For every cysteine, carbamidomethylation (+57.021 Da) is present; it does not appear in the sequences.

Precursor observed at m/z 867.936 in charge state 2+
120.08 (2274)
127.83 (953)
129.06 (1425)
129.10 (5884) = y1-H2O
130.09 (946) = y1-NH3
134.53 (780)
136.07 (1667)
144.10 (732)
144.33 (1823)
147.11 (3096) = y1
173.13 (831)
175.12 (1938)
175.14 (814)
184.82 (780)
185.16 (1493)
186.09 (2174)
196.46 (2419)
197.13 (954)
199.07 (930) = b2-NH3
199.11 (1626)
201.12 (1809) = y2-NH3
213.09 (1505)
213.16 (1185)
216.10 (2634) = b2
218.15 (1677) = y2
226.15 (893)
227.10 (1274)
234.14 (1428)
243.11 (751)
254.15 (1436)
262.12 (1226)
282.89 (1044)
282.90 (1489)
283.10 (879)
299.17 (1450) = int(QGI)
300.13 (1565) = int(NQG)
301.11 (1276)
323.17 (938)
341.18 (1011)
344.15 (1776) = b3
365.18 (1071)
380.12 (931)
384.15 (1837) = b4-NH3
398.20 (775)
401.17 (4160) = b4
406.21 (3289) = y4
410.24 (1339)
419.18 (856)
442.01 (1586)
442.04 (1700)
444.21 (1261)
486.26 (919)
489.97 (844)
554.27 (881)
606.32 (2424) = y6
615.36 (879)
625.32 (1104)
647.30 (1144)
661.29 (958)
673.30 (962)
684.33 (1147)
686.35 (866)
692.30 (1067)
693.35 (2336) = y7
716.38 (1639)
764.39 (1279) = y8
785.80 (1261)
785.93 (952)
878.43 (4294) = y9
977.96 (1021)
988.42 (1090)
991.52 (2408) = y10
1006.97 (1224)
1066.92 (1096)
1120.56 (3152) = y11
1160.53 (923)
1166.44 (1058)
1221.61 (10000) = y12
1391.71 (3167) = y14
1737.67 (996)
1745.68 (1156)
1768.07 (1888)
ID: TNQGITEINASSIGMAK - 99%
Mods: none | Bond coverage: 13 of 16 | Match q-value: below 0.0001 | From protein: Phosphorylase b kinase regulatory subunit (phka1a, A0A671VG59) | Protein positions: 190-206 | Residues the ladder does not order: T1-N2, S12-I13, G14-M15

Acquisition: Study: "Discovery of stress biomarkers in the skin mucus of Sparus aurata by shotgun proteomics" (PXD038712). The origin of the sample is Sparus aurata. Recorded for this sample: material: skin mucus; treatment: hypoxia. Digestion of the proteins employed trypsin. Data acquired on Q Exactive.